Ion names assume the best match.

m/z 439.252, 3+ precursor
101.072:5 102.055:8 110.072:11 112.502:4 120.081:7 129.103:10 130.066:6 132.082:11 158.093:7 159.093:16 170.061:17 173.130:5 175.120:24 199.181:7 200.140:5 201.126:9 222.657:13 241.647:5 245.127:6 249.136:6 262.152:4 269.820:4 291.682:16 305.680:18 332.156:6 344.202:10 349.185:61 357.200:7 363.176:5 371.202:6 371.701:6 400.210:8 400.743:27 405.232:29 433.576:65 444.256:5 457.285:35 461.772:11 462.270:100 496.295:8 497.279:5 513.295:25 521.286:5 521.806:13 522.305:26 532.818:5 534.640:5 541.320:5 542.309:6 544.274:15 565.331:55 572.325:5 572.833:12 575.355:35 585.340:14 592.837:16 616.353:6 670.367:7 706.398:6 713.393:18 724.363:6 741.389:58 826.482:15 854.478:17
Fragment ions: y1 (175.120), y2 (262.152), y3 (349.185), y4 (462.270), y5 (575.355), y6 (706.398), y10++ (565.331), b3 (400.210), b4 (513.295), b5++ (305.680), b6 (741.389), b6++ (371.202), b7 (854.478), y1-NH3 (158.093), y2-NH3 (245.127), y3-NH3 (332.156), y4-H2O (444.256), b6-NH3 (724.363), a6 (713.393), a7 (826.482), precursor-NH3+++ (433.576), internal IS-CO (173.130), internal IS (201.126), W immonium (159.093)
Putative peptide: WGRLPMIISSR
Certainty: secure
Not ruled out: n/a
Modified residues: none | Elemental formula: C59H98N18O14S | Calculated mass: 1314.7231 Da | Explained intensity: 58% | Bonds covered: 9 of 10 | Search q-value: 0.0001 | From protein: B12-binding domain protein (DEACI_1029, A0A8S0XAT8) | Taxon: Acididesulfobacillus acetoxydans | Precursor neutral mass: 1314.734 Da | Residues the ladder does not order: G2-R3

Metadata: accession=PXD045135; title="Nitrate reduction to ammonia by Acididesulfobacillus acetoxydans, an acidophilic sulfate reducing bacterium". Taxonomy: Acididesulfobacillus acetoxydans. Experimental condition: strain: DSM 29876; material: cells; medium: anoxic basal medium with glycerol and yeast extract; time: mid-exponential phase; treatment: sulfate as electron acceptor (20 mM sulfate). Proteins were subjected to digestion with trypsin. Data were collected with HCD fragmentation on Orbitrap Exploris 480.